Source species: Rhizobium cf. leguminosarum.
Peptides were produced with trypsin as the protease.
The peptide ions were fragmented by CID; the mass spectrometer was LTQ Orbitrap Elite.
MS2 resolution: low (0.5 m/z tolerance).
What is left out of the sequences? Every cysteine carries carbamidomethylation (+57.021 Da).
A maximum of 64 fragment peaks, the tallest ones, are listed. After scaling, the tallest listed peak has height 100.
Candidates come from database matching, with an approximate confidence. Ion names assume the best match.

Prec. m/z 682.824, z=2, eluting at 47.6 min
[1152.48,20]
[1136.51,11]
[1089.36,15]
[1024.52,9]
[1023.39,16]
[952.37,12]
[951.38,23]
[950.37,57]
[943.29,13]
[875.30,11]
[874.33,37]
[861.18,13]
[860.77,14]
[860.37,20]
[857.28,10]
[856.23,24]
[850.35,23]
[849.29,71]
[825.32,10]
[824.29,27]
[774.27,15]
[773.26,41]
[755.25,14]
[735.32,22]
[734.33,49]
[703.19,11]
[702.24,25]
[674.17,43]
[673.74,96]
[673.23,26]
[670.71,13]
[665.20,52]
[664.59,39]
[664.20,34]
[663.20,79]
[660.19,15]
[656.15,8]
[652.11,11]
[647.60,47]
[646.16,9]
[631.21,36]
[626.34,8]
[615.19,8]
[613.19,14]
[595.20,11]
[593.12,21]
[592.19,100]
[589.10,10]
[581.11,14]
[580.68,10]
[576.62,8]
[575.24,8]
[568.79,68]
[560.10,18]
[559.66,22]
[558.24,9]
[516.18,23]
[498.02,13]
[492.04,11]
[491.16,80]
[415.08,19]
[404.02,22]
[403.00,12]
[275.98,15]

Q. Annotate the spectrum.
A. 275.98 y2 | 404.02 y3 | 491.16 y4 | 592.19 y5 | 663.20 y6 | 734.33 y7 | 849.29 y8 | 950.37 y9 | 1136.51 y10 | 568.79 y10++ | 626.34 y11++ | 415.08 b3 | 516.18 b4 | 631.21 b5 | 702.24 b6 | 773.26 b7 | 874.33 b8 | 1089.36 b10 | 575.24 y5-NH3 | 613.19 b5-H2O | 755.25 b7-H2O | 856.23 b8-H2O | 943.29 b9-H2O | 673.74 precursor-H2O++ | 492.04 y4 iso1 | 593.12 y5 iso1 | 664.20 y6 iso1 | 703.19 b6 iso1 | 735.32 y7 iso1 | 774.27 b7 iso1 | 850.35 y8 iso1 | 857.28 b8-H2O iso1 | 875.30 b8 iso1 | 951.38 y9 iso1

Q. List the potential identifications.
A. LDWTDAATSQTR
Reliability: 0.99